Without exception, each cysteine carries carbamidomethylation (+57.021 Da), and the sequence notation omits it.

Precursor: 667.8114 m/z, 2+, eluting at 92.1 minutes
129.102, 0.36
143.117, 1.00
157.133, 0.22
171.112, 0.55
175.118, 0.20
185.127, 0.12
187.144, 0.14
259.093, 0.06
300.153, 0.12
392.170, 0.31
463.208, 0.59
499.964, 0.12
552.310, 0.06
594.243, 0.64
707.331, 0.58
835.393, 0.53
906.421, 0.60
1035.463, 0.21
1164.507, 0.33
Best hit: AVEEAQLMAGCR
Reliability: 99%
Modifications: only the fixed ones
Formula: C53H91N17O19S2
Error: -2.7 ppm
Cleavages seen: 9 of 11
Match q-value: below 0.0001
Neutral mass: 1333.608 Da
Residues whose order the peaks leave open: A1-V2, G10-C11
Ion assignments:
129.102, 0.36 ?
143.117, 1.00 a2
157.133, 0.22 ?
171.112, 0.55 b2
175.118, 0.20 y1
185.127, 0.12 ?
187.144, 0.14 ?
259.093, 0.06 int(EE)
300.153, 0.12 b3
392.170, 0.31 y3
463.208, 0.59 y4
499.964, 0.12 ?
552.310, 0.06 ?
594.243, 0.64 y5
707.331, 0.58 y6
835.393, 0.53 y7
906.421, 0.60 y8
1035.463, 0.21 y9
1164.507, 0.33 y10

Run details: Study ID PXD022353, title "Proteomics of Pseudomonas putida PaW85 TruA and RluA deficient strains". Sample organism: Pseudomonas putida KT2440. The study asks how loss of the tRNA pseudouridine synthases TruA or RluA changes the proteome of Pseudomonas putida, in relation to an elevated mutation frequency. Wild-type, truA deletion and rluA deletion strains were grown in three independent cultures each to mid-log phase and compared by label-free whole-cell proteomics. Recorded for this sample: strain: PaW85 (KT2440 isogenic); material: whole cells; genotype: rluA deletion; medium: M9 glucose + casamino acids; time: mid-log phase. The proteins underwent trypsin digestion. The instrument used was LTQ Orbitrap XL.